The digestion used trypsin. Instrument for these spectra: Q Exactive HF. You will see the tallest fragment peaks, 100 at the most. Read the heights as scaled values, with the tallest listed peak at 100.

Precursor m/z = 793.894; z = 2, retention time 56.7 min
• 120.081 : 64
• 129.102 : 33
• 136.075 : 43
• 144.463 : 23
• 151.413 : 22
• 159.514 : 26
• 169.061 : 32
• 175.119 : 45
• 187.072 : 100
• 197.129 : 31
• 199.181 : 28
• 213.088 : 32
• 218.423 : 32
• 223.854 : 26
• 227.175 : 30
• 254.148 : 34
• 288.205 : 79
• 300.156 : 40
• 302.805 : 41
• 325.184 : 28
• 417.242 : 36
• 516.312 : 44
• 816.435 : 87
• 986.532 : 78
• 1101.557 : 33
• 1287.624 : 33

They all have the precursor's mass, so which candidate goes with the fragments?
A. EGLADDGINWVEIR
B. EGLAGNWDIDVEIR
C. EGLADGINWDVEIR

Option A: EGLADDGINWVEIR. Series b and y, matched ions: 10 for A, 7 for B and 8 for C.

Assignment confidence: 99%
Fragment matches:
ion	m/z
b2	187.072
y6	816.435
y2	288.205
y8	986.532
y1	175.119
y4	516.312
b3	300.156
y3	417.242
y11	1287.624
y9	1101.557
b2-H2O	169.061